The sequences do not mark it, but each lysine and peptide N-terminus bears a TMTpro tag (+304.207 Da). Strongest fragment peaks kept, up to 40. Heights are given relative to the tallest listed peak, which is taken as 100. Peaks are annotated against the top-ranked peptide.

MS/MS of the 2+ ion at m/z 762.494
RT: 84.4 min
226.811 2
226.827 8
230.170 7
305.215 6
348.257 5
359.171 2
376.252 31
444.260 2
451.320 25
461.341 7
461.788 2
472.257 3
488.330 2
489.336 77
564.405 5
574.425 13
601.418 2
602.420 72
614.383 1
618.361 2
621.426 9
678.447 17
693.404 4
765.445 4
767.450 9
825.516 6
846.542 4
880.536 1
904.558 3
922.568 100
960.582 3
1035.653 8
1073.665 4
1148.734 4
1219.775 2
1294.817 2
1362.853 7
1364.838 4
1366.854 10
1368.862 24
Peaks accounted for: cleaved tag 305.22 | a1 348.26 | internal PFGG 359.17 | b1 376.25 | y1 451.32 | a2 461.34 | y6²⁺ 461.79 | internal PFGGI 472.26 | b2 489.34 | y2 564.41 | a3 574.43 | b3 602.42 | y3 621.43 | y4 678.45 | y5 825.52 | b5 846.54 | y6 922.57 | b7 960.58 | y7 1035.65 | b8 1073.67 | y8 1148.73
What it could be:
1) ALIPFGGIK (confidence 0.50)
2) AIIPFGGIK (confidence 0.50)
Mass alone cannot separate the I and L versions.
Neutral mass: 1522.973 Da

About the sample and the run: Proteolytic enzyme: trypsin. MS used: Orbitrap Fusion Lumos.